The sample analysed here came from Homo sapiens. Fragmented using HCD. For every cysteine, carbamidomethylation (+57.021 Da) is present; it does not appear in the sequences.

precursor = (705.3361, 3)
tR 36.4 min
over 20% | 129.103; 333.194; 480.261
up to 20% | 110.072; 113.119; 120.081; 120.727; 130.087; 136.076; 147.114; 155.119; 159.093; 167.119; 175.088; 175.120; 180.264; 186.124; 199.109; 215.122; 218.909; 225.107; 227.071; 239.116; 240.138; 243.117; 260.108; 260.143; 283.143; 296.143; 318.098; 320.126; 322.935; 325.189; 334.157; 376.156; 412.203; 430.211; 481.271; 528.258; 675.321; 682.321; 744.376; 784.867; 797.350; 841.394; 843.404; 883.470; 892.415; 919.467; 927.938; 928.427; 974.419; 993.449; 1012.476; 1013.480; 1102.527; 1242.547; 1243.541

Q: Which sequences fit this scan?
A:
1. KMAGASPTKDDSKDSDFWK - 99%

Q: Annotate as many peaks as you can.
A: y1-H2O = 129.10, y3 = 480.26, y2 = 333.19, y1 = 147.11, y6 = 797.35, y5 = 682.32, imm. W = 159.09, y1-NH3 = 130.09, y17++ = 927.94, imm. F = 120.08, b11 = 1102.53, b8 = 744.38, y8 = 1012.48, y16++ = 892.42, int FW = 334.16, y10 13C = 1243.54, y13++ = 784.87, y18++ = 993.45, b2 = 260.14, y10 = 1242.55, b6-H2O = 528.26, b2-NH3 = 243.12, int MAG = 260.11, int PT = 199.11

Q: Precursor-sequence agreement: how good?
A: The calculated m/z comes out at 705.3335, for an error of +3.7 ppm.